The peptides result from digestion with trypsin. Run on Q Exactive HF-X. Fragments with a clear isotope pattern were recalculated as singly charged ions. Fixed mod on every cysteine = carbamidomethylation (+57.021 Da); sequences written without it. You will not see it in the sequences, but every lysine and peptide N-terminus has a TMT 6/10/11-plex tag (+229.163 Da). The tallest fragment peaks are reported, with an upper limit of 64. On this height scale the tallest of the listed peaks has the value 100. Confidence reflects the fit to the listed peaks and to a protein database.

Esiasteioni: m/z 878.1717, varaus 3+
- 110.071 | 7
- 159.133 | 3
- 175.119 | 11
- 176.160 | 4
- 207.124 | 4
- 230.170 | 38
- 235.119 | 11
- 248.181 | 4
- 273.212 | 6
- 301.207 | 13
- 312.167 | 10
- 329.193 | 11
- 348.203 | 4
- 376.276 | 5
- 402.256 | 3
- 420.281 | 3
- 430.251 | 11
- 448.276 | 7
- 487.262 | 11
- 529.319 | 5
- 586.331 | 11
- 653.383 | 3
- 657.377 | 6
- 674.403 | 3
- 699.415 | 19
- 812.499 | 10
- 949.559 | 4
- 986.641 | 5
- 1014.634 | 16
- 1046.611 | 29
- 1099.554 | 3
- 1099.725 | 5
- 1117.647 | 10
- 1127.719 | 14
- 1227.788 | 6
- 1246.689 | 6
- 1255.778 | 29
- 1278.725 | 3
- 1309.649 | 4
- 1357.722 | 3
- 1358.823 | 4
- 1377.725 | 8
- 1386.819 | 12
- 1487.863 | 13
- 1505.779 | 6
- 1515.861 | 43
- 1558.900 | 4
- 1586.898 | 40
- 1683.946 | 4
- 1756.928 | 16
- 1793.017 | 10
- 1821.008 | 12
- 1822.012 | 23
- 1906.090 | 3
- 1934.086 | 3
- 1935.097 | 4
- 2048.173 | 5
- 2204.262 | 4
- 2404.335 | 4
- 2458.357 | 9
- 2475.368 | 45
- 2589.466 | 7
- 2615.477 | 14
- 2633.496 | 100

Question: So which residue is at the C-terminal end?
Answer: That is arginine (R).

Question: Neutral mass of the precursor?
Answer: 2631.493 Da [(m/z − 1.00728) × 3].

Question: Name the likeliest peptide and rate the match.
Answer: AEVQKLQMEAPHIIVGTPGR (prob. 99%)

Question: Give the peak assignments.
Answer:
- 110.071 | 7 imm H
- 159.133 | 3 none
- 175.119 | 11 y1
- 176.160 | 4 none
- 207.124 | 4 int. PH-CO
- 230.170 | 38 cleaved tag
- 235.119 | 11 int. PH
- 248.181 | 4 none
- 273.212 | 6 a1
- 301.207 | 13 b1
- 312.167 | 10 y3-NH3
- 329.193 | 11 y3
- 348.203 | 4 int. PHI
- 376.276 | 5 none
- 402.256 | 3 a2
- 420.281 | 3 none
- 430.251 | 11 b2
- 448.276 | 7 none
- 487.262 | 11 y5
- 529.319 | 5 b3
- 586.331 | 11 y6
- 653.383 | 3 none
- 657.377 | 6 b4
- 674.403 | 3 none
- 699.415 | 19 y7
- 812.499 | 10 y8
- 949.559 | 4 y9
- 986.641 | 5 a5
- 1014.634 | 16 b5
- 1046.611 | 29 y10
- 1099.554 | 3 none
- 1099.725 | 5 a6
- 1117.647 | 10 y11
- 1127.719 | 14 b6
- 1227.788 | 6 a7
- 1246.689 | 6 y12
- 1255.778 | 29 b7
- 1278.725 | 3 none
- 1309.649 | 4 none
- 1357.722 | 3 none
- 1358.823 | 4 a8
- 1377.725 | 8 y13
- 1386.819 | 12 b8
- 1487.863 | 13 a9
- 1505.779 | 6 y14
- 1515.861 | 43 b9
- 1558.900 | 4 a10
- 1586.898 | 40 b10
- 1683.946 | 4 b11
- 1756.928 | 16 none
- 1793.017 | 10 a12
- 1821.008 | 12 b12
- 1822.012 | 23 b12 13C
- 1906.090 | 3 a13
- 1934.086 | 3 b13
- 1935.097 | 4 b13 13C
- 2048.173 | 5 none
- 2204.262 | 4 none
- 2404.335 | 4 none
- 2458.357 | 9 none
- 2475.368 | 45 none
- 2589.466 | 7 none
- 2615.477 | 14 none
- 2633.496 | 100 none

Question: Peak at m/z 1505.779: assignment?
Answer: Peak m/z 1505.779 -> y14: the last 14 residues (QMEAPHIIVGTPGR), charge 1+.

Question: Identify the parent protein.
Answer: Eukaryotic initiation factor 4A-I (EIF4A1, P60842), residues 142 to 161.

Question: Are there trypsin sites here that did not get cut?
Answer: 1, C-terminal to K5.